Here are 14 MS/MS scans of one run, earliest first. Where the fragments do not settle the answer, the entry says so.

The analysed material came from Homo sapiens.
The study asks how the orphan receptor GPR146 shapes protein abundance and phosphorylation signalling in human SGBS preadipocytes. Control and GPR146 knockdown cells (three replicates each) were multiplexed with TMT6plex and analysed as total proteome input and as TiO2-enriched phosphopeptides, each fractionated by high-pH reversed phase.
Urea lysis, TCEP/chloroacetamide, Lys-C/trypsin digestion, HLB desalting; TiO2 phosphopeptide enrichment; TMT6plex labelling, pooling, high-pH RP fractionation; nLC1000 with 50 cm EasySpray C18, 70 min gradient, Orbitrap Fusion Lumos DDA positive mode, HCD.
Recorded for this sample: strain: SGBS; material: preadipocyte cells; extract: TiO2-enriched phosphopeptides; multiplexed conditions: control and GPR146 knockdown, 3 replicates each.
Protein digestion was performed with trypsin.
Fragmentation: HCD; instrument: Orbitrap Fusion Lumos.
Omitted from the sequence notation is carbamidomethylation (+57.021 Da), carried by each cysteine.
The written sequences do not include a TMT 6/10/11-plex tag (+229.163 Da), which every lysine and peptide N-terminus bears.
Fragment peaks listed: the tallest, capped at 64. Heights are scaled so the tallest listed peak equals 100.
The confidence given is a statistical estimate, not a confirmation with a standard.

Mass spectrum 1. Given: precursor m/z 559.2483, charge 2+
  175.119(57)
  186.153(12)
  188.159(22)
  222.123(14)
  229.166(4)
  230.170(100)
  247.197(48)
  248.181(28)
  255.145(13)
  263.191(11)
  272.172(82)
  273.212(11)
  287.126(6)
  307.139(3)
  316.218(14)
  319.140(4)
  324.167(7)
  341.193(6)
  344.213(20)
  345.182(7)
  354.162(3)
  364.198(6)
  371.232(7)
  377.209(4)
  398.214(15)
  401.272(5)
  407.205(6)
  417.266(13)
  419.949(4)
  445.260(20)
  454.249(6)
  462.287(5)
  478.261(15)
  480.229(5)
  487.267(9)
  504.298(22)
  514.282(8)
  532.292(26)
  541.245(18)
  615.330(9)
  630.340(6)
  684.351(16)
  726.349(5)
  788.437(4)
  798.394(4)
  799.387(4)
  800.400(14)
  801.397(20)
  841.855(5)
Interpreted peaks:
mz,ion
175.119,y1+
230.170,intact tag
255.145,y2-NH3+
272.172,y2+
316.218,a1+
341.193,y3-H3PO4+
344.213,b1+
417.266,a2+
445.260,b2+
504.298,a3+
514.282,b3-H2O+
532.292,b3+
615.330,b4-CH4SO+
Interpretation: NTSM[+15.9949]S[+79.9663]PR - secure
Modified residues: oxidation on M4 and phosphorylation on S5 | Neutral mass: 1116.482 Da

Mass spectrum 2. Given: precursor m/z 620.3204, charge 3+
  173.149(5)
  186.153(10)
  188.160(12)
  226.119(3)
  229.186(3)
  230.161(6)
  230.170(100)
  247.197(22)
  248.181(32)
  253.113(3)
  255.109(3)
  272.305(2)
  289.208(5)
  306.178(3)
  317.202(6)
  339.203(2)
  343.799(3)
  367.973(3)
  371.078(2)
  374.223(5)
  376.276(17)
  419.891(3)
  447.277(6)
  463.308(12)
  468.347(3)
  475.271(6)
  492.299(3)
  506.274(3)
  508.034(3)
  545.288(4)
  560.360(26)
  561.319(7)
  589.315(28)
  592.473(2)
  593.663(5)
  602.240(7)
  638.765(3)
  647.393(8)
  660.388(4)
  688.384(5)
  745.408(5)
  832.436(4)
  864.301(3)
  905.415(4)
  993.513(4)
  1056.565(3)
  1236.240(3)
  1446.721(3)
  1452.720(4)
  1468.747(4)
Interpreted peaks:
mz,ion
230.170,intact tag
289.208,a1+
317.202,b1+
374.223,b2+
376.276,y1+
447.277,a3+
463.308,y2+
475.271,b3+
560.360,y3+
561.319,a4+
589.315,b4+
647.393,y4+
660.388,a5+
688.384,b5+
745.408,b6+
832.436,b7+
Interpretation: SGTNVGSS[+79.9663]GRSPSK - favoured; or SGTNVGSSGRS[+79.9663]PSK - outside chance
Neutral mass: 1857.939 Da

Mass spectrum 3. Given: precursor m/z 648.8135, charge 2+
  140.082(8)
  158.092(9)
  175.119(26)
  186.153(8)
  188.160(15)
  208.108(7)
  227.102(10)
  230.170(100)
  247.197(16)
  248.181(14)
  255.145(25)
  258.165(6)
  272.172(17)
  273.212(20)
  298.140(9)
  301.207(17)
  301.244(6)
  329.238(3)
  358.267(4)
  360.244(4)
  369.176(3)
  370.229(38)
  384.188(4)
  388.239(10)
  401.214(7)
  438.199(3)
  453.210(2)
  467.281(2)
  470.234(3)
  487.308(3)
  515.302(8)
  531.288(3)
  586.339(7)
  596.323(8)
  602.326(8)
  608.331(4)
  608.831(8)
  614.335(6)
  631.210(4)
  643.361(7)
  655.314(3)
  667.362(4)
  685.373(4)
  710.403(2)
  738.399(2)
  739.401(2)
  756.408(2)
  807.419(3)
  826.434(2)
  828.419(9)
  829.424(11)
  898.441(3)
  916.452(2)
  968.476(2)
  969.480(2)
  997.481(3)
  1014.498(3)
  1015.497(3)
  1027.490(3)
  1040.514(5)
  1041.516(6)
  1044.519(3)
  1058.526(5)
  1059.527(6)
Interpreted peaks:
mz,ion
158.092,y1-NH3+
175.119,y1+
230.170,intact tag
255.145,y2-NH3+
272.172,y2+
273.212,a1+
298.140,PEA internal
301.207,b1+
369.176,PEAA internal
370.229,b2-H3PO4+
467.281,b3-H3PO4+
531.288,y5+
596.323,b4-H3PO4+
602.326,y6+
667.362,b5-H3PO4+
738.399,b6-H3PO4+
739.401,b6-H3PO4+ isotope
828.419,y8+
829.424,y8+ isotope
Interpretation: AS[+79.9663]PEAASTPR via the M+1 peak - probable
Modified residues: phosphorylation on S2 | Neutral mass: 1295.612 Da (M+1 peak)

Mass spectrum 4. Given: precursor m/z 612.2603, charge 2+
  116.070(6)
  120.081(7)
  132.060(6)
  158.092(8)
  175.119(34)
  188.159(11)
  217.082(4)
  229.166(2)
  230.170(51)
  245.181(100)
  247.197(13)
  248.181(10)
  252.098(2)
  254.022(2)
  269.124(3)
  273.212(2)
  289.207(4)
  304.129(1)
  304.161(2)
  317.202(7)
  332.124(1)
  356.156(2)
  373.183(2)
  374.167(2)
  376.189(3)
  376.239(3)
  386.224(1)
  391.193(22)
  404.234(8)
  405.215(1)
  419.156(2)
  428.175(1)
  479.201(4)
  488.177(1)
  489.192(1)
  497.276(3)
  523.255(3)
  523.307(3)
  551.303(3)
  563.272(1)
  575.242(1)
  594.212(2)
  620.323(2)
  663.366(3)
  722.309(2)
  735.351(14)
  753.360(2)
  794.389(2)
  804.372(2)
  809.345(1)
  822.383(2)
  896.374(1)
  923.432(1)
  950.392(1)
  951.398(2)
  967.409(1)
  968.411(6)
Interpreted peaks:
mz,ion
120.081,F immonium
158.092,y1-NH3+
175.119,y1+
230.170,intact tag
289.207,a1+
304.161,y2+
317.202,b1+
373.183,y3-H2O+
374.167,y3-NH3+
376.239,a2+
386.224,b2-H2O+
391.193,y3+
404.234,b2+
489.192,y4-NH3+
523.307,a3+
551.303,b3+
563.272,precursor-H3PO4++
575.242,y5-H3PO4+
620.323,b4-H3PO4+
722.309,y6-H3PO4+
735.351,b5-H3PO4+
809.345,y7-H3PO4+
822.383,b6-H3PO4+
Interpretation: SSFS[+79.9663]DSER - secure
Modified residues: phosphorylation on S4 | Neutral mass: 1222.506 Da

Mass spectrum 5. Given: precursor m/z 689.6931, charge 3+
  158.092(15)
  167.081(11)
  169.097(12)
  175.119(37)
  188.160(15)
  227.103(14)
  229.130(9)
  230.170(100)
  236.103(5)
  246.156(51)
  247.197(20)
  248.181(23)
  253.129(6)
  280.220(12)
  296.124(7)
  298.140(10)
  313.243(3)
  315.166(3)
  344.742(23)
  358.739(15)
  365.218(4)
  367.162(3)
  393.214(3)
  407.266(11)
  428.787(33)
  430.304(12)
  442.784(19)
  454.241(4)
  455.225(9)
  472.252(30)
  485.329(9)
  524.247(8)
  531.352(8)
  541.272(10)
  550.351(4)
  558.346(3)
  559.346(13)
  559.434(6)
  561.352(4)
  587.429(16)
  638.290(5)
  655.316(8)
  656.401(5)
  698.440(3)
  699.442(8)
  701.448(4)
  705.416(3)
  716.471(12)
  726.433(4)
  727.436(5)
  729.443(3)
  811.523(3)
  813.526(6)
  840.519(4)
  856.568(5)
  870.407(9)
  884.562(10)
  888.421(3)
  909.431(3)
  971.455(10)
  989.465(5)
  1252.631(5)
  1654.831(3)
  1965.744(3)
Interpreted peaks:
mz,ion
158.092,y1-NH3+
169.097,PA internal
175.119,y1+
227.103,EP internal
229.130,y2-NH3+
230.170,intact tag
246.156,y2+
298.140,EPA internal
358.739,b2++
407.266,b3++
442.784,b4++
454.241,y4-H2O+
455.225,y4-NH3+
472.252,y4+
541.272,y5-H3PO4+
559.434,a1+
587.429,b1+
655.316,y6-H3PO4+
699.442,b2-NH3+
705.416,b9-H2O++
716.471,b2+
813.526,b3+
856.568,a4+
870.407,y8-H3PO4+
884.562,b4+
971.455,y9-H3PO4+
1252.631,y12-H3PO4+
Interpretation: KEPAITSQNS[+79.9663]PEAR via the M+1 peak - probable
Modified residues: phosphorylation on S10 | Neutral mass: 2066.057 Da (M+1 peak)

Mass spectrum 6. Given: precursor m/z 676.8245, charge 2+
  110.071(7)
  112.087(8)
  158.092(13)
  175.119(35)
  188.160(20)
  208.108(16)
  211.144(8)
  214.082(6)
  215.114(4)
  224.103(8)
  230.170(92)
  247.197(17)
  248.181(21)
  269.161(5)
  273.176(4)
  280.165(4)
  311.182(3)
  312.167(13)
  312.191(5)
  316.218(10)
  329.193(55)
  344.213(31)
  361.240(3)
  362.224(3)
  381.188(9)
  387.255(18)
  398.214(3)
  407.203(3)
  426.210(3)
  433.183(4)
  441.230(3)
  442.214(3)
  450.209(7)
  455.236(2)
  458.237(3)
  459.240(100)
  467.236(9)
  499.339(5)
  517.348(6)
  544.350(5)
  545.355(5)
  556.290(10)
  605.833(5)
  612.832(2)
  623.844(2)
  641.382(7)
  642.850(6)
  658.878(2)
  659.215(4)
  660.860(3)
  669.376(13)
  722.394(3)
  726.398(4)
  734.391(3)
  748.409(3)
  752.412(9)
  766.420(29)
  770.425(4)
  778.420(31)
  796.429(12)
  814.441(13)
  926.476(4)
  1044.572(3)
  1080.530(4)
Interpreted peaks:
mz,ion
112.087,R-NH3 immonium
158.092,y1-NH3+
175.119,y1+
211.144,PL internal
215.114,y2-NH3+
230.170,intact tag
311.182,y3-H2O+
312.167,y3-NH3+
312.191,PLT internal
316.218,a1+
329.193,y3+
344.213,b1+
398.214,y4-H3PO4+
441.230,b2-H2O+
442.214,b2-NH3+
459.240,b2+
556.290,b3+
641.382,a4+
669.376,b4+
752.412,b5-H2O+
770.425,b5+
796.429,y8-H3PO4+
926.476,b7-H3PO4+
Interpretation: NDPLTSS[+79.9663]PGR - probable
Modified residues: phosphorylation on S7 | Neutral mass: 1351.634 Da

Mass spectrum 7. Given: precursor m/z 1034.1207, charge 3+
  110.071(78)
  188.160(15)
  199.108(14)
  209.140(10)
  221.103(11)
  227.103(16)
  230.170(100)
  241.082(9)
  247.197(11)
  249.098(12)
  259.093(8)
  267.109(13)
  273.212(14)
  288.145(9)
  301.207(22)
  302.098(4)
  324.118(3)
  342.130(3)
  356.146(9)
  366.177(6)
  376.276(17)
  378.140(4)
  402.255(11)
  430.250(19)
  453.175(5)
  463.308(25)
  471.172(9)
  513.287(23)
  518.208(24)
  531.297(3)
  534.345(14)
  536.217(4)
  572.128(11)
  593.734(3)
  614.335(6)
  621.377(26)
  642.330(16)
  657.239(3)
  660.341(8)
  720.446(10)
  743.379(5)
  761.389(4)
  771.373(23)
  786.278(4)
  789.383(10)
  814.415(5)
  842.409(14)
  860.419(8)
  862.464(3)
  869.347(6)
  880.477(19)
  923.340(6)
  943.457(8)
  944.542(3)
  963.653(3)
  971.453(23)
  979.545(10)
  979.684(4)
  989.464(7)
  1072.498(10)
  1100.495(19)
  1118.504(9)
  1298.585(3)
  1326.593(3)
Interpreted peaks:
mz,ion
110.071,H immonium
199.108,EP-CO internal
227.103,EP internal
230.170,intact tag
241.082,EE-H2O internal
249.098,EH-H2O internal
259.093,EE internal
267.109,EH internal
273.212,a1+
301.207,b1+
302.098,EDG internal
356.146,EEP internal
366.177,EHV internal
376.276,y1+
402.255,a2+
430.250,b2+
453.175,GEEH internal
463.308,y2+
471.172,PEED internal
513.287,b3-H3PO4+
534.345,y3+
621.377,y4+
642.330,b4-H3PO4+
657.239,PEEDGE internal
720.446,y5+
771.373,b5-H3PO4+
842.409,b6-H3PO4+
862.464,y6-H2O+
869.347,b5+
880.477,y6+
971.453,b7-H3PO4+
979.545,y7+
1100.495,b8-H3PO4+
1326.593,b10-H3PO4+
Interpretation: AET[+79.9663]EEAEEPEEDGEEHVCVSASK via the M+1 peak - secure
Modified residues: phosphorylation on T3 | Neutral mass: 3099.340 Da (M+1 peak)

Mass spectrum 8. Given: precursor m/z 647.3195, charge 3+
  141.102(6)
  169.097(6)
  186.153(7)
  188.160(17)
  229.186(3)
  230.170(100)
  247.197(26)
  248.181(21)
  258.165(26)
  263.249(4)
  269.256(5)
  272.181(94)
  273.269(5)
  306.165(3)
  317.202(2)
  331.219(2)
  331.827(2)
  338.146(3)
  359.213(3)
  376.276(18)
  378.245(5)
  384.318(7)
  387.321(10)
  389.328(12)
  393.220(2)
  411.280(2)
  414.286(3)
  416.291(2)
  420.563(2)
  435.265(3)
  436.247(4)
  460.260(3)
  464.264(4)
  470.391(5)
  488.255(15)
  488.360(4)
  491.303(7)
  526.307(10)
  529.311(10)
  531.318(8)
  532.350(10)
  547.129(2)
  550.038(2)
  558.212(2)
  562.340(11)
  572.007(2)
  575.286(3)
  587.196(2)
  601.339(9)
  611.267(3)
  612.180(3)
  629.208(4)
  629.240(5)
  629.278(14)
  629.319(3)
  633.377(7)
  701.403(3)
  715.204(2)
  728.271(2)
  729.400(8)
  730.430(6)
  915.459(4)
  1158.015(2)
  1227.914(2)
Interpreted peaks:
mz,ion
230.170,intact tag
331.219,a1+
359.213,b1+
376.276,y1+
460.260,a2+
464.264,y8-H3PO4++
488.255,b2+
491.303,y2+
562.340,y3+
601.339,b3+
633.377,y4+
701.403,a4+
729.400,b4+
730.430,y5+
915.459,b6+
Interpretation: EELQAN[+0.9840]GS[+79.9663]APAADK - probable
Modified residues: deamidation on N6 and phosphorylation on S8 | Neutral mass: 1938.937 Da

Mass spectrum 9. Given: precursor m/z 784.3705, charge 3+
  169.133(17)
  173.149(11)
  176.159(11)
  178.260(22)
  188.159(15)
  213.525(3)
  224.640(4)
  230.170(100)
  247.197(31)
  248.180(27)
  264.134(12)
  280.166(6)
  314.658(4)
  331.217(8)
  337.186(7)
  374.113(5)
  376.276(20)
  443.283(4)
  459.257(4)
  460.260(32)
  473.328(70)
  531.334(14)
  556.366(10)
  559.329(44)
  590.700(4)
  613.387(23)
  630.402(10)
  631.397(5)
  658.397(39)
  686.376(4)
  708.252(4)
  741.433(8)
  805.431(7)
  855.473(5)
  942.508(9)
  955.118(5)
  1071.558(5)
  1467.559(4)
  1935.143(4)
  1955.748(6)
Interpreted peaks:
mz,ion
230.170,intact tag
331.217,b1+
376.276,y1+
460.260,b2+
473.328,y2+
531.334,a3+
556.366,y3-H2O+
559.329,b3+
613.387,y4-H2O+
630.402,a4+
631.397,y4+
658.397,b4+
741.433,b5-CH4SO+
805.431,b5+
Interpretation: TEVVM[+15.9949]N[+0.9840]S[+79.9663]QQT[+79.9663]PVGTPK - uncertain; or TEVVM[+15.9949]NS[+79.9663]QQ[+0.9840]T[+79.9663]PVGTPK - outside chance; or TEVVM[+15.9949]NS[+79.9663]Q[+0.9840]QT[+79.9663]PVGTPK - outside chance
Neutral mass: 2350.090 Da

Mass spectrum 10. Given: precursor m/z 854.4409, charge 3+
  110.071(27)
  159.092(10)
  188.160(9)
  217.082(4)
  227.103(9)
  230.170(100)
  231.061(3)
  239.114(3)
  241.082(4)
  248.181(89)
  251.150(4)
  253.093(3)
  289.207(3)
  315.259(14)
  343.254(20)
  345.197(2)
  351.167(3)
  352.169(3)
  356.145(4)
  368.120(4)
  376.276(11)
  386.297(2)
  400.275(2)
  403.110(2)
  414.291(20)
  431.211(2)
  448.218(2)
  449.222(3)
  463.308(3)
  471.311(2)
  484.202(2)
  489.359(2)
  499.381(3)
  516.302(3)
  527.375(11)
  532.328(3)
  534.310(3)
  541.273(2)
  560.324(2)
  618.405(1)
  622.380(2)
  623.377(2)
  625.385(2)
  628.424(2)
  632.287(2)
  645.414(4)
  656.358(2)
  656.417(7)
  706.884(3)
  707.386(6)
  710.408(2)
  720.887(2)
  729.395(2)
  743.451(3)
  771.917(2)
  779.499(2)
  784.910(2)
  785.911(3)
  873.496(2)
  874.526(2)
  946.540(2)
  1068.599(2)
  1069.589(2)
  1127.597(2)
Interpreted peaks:
mz,ion
230.170,intact tag
315.259,a1+
343.254,b1+
376.276,y1+
400.275,b2+
471.311,b3+
489.359,y2+
541.273,y7++
618.405,y3+
Interpretation: LGAGGGS[+79.9663]PEKSPS[+79.9663]AQELK via the M+1 peak - outside chance; or LGAGGGSPEKS[+79.9663]PS[+79.9663]AQELK via the M+1 peak - outside chance; or LGAGGGS[+79.9663]PEKS[+79.9663]PSAQELK via the M+1 peak - outside chance
Neutral mass: 2560.301 Da (M+1 peak)

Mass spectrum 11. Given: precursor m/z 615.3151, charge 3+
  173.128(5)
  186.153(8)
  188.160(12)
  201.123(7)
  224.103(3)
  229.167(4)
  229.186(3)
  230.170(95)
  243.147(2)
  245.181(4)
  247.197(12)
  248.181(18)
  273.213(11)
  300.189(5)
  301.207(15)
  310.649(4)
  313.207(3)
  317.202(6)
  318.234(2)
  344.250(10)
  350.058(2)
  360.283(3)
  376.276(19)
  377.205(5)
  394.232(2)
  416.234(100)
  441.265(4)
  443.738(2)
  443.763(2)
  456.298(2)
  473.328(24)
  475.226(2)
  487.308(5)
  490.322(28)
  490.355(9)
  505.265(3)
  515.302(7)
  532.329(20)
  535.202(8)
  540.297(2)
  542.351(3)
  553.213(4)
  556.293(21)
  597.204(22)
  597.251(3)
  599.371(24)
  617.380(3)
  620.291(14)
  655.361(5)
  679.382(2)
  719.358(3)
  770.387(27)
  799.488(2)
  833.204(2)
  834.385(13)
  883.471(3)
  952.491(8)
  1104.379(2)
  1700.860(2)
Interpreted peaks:
mz,ion
230.170,intact tag
300.189,y4-H3PO4++
376.276,y1+
377.205,b1+
441.265,b2-CH4SO+
456.298,y2-NH3+
473.328,y2+
505.265,b2+
542.351,y3-H3PO4+
556.293,b3-CH4SO+
599.371,y4-H3PO4+
620.291,b3+
655.361,b4-CH4SO+
719.358,b4+
770.387,b5-CH4SO+
799.488,y6-H3PO4+
834.385,b5+
883.471,b6-CH4SO+
Interpretation: M[+15.9949]QDVDLSLGS[+79.9663]PK - probable; or M[+15.9949]QDVDLS[+79.9663]LGSPK - outside chance
Modified residues: oxidation on M1 and phosphorylation on S10 | Neutral mass: 1842.923 Da

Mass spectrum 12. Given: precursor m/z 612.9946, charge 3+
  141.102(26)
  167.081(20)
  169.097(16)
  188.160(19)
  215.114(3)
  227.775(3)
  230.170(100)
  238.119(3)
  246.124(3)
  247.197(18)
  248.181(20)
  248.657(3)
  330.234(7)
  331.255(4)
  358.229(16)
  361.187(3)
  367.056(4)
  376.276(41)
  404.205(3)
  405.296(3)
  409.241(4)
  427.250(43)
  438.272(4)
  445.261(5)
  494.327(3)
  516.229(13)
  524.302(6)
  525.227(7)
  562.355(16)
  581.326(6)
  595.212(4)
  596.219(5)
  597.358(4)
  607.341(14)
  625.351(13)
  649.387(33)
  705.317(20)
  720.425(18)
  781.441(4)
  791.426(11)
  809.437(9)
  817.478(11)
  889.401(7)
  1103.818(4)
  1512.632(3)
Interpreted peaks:
mz,ion
141.102,PA-CO internal
169.097,PA internal
230.170,intact tag
330.234,a1+
358.229,b1+
376.276,y1+
409.241,y5++
427.250,b2-H3PO4+
524.302,b3-H3PO4+
525.227,b2+
562.355,y2+
625.351,b4-H3PO4+
649.387,y3+
705.317,b4-H2O+
720.425,y4+
809.437,b6-H3PO4+
817.478,y5+
889.401,b6-H2O+
Interpretation: QS[+79.9663]PTPSLPASWK - probable
Modified residues: phosphorylation on S2 | Neutral mass: 1835.962 Da

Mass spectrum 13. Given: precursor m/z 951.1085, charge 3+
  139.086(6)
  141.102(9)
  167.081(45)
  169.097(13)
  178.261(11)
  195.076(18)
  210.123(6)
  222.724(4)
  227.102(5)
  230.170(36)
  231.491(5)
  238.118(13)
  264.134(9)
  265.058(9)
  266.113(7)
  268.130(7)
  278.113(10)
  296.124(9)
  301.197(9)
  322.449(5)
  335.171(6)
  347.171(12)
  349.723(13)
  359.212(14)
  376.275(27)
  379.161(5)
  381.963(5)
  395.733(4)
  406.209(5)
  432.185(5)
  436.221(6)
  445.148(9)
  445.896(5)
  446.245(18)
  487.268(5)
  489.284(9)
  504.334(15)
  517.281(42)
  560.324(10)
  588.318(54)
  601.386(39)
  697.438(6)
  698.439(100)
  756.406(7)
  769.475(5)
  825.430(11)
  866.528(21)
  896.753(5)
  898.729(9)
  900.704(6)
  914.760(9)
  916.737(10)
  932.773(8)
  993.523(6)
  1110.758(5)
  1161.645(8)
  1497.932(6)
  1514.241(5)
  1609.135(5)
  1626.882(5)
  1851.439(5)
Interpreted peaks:
mz,ion
141.102,AP-CO internal
169.097,AP internal
230.170,intact tag
265.058,S[+79.9663]P internal
301.197,y3++
349.723,y4++
359.212,b1+
376.275,y1+
446.245,b2+
489.284,a3+
504.334,y2+
517.281,b3+
560.324,a4+
588.318,b4+
601.386,y3+
698.439,y4+
756.406,b6+
769.475,y5+
825.430,b7-H3PO4+
866.528,y6+
993.523,b9-H3PO4+
Interpretation: ESAAPAS[+79.9663]PAPS[+79.9663]PAPS[+79.9663]PTPAPPQK - uncertain; or ESAAPAS[+79.9663]PAPS[+79.9663]PAPSPT[+79.9663]PAPPQK - outside chance; or ESAAPAS[+79.9663]PAPSPAPS[+79.9663]PT[+79.9663]PAPPQK - outside chance
Neutral mass: 2850.304 Da

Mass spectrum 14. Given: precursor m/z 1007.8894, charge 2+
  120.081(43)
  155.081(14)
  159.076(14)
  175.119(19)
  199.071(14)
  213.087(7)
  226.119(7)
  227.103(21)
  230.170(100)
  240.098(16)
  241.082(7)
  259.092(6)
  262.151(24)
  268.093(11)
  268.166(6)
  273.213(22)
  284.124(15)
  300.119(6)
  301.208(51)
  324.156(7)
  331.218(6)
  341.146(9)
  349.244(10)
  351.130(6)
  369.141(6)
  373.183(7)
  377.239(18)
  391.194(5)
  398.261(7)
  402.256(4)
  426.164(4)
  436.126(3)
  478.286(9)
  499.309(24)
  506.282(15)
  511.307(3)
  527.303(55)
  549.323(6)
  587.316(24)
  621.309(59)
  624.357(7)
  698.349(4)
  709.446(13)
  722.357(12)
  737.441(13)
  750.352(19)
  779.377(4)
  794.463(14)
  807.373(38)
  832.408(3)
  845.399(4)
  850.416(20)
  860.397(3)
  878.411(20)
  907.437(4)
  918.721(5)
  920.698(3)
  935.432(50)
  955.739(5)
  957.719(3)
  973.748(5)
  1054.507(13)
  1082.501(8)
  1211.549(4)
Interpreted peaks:
mz,ion
120.081,F immonium
230.170,intact tag
349.244,a1+
377.239,b1+
478.286,a2+
506.282,b2+
621.309,b3+
722.357,a4+
750.352,b4+
779.377,a5+
807.373,b5+
850.416,a6+
860.397,b6-H2O+
878.411,b6+
907.437,a7+
935.432,b7+
1054.507,a8+
1082.501,b8+
1211.549,b9+
Interpretation: FEDEGAGFEES[+79.9663]SETGD - uncertain; or FEDEGAGFEESS[+79.9663]ETGD - outside chance; or FEDEGAGFEESSET[+79.9663]GD - outside chance
Neutral mass: 2013.764 Da